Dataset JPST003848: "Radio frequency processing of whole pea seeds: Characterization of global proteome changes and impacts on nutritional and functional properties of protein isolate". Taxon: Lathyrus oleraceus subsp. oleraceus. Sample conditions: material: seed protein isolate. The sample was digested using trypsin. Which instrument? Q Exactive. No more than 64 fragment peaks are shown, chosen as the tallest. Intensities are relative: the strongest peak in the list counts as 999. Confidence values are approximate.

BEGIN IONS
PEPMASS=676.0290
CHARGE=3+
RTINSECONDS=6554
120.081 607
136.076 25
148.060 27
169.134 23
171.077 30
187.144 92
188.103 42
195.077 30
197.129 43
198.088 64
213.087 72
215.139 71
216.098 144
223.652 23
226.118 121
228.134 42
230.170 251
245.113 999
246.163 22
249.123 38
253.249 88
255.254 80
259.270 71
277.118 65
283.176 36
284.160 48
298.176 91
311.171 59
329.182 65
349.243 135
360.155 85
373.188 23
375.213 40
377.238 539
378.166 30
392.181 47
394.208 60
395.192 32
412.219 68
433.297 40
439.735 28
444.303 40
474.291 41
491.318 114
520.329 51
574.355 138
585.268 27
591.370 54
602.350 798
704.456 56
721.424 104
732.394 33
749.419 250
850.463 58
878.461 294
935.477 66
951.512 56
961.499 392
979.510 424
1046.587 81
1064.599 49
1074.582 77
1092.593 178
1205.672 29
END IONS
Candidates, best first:
#1 (tmt)-FPQFETLINTLTFPE (confidence 99%)
Monoisotopic mass: 2025.0662 Da
Matched intensity: 82%
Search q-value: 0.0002
Protein match: DUF985 domain-containing protein (KIW84_040664, A0A9D4X603)
Position in protein: 175-189
Protein's organism: Pisum sativum
Neutral mass: 2025.065 Da
Ion assignments: 148.06 (y1), 245.11 (y2), 392.18 (y3), 377.24 (b1), 474.29 (b2), 602.35 (b3), 749.42 (b4), 878.46 (b5), 979.51 (b6), 1092.59 (b7), 1205.67 (b8), 732.39 (b4-NH3), 961.50 (b6-H2O), 1074.58 (b7-H2O), 349.24 (a1), 574.36 (a3), 721.42 (a4), 850.46 (a5), 951.51 (a6), 1064.60 (a7), 187.14 (int TL-CO), 188.10 (int NT-CO), 197.13 (int TL-H2O), 198.09 (int NT-H2O), 215.14 (int TL), 216.10 (int NT), 226.12 (int PQ), 228.13 (int IN), 249.12 (int TF), 277.12 (int FE), 311.17 (int INT-H2O), 329.18 (int INT), 360.16 (int FET-H2O), 373.19 (int PQF), 378.17 (int FET), 120.08 (imm. F), 230.17 (cleaved tag)